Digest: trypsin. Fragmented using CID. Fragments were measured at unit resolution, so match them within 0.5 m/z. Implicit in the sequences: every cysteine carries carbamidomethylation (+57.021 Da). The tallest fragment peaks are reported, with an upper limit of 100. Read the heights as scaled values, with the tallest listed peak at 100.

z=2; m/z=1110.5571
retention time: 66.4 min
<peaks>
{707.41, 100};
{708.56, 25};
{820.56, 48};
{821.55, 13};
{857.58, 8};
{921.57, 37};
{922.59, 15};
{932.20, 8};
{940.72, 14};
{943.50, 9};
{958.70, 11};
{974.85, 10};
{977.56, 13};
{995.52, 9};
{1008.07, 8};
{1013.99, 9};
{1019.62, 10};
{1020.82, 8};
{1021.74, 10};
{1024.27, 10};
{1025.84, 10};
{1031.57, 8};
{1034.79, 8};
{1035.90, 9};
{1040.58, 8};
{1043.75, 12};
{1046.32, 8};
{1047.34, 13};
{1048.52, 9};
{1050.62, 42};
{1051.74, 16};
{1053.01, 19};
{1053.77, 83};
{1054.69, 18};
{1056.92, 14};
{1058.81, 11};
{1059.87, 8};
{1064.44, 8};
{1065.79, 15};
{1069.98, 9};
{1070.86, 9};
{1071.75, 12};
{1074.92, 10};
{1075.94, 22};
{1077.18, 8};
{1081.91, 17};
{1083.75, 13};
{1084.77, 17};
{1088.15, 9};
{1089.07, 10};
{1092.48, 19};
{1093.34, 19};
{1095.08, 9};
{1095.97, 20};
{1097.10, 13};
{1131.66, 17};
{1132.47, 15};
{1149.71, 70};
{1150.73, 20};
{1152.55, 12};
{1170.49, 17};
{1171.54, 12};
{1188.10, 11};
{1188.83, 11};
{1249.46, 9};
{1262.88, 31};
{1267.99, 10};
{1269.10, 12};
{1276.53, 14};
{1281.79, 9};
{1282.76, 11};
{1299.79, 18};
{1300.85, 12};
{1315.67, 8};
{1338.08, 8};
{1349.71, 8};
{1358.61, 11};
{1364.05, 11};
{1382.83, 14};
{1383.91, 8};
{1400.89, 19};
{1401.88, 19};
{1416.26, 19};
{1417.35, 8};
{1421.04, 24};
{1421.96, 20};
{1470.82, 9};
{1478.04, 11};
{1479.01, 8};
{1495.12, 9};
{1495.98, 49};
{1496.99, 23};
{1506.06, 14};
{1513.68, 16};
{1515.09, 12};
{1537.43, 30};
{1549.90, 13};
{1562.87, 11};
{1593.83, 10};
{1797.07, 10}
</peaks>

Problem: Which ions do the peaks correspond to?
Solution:
ion	m/z
y6	707.41
y7 +L	820.56
y8 +T	921.57
y9 +E	1050.62
y10 +V	1149.71
y11 +I	1262.88
y14 +EGT	1549.90
b8	857.58
b12	1299.79
b13 +T	1400.89
y10-H2O	1131.66
b12-H2O	1281.79
b13-H2O	1382.83
y6 M+1	708.56
y7 M+1	821.55
y8 M+1	922.59
y9 M+1	1051.74
y10-H2O M+1	1132.47
y10 M+1	1150.73
b12 M+1	1300.85
b13-H2O M+1	1383.91
b13 M+1	1401.88

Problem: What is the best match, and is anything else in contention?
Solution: DDVIEVEGTIVETLPNAMFK - very strong

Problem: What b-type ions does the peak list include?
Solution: b8, b12 and b13.

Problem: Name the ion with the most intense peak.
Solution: m/z 707.41 corresponds to y6, i.e. the last 6 residues (PNAMFK), charge 1+.